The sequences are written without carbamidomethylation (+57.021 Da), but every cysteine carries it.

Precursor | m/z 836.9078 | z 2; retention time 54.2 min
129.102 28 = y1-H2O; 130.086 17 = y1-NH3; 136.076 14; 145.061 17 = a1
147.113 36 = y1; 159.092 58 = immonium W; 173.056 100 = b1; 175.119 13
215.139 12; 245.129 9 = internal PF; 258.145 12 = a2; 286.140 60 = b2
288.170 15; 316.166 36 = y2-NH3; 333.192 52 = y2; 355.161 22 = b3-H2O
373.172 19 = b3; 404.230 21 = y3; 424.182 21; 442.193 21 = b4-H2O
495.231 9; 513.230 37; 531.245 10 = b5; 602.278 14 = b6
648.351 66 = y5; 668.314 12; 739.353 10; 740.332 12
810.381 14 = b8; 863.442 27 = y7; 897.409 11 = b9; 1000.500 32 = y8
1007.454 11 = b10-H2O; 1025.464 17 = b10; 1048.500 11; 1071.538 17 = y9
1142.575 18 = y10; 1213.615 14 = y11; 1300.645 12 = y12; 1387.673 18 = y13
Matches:
1) (carb)-EISSAAAHSQPFAWK: 99%
Mods: carbamylation on the N-terminus
Formula: C75H109N21O23
Precursor error: +0.3 ppm
Share of listed intensity explained: 83%
Bond coverage: 13 of 14
Protein match: Gem-associated protein 4 (GEMIN4, P57678)
Observed mass: 1671.801 Da

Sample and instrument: Species sampled: Homo sapiens. Sample details: clinical group: histologically normal; time: adult; material: CD4+ T cells; extract: basic reversed-phase peptide fractionation; method: basic reversed-phase fractionation, LTQ Orbitrap Elite; fraction: 11. Proteolysis was carried out with trypsin. Acquired with HCD fragmentation.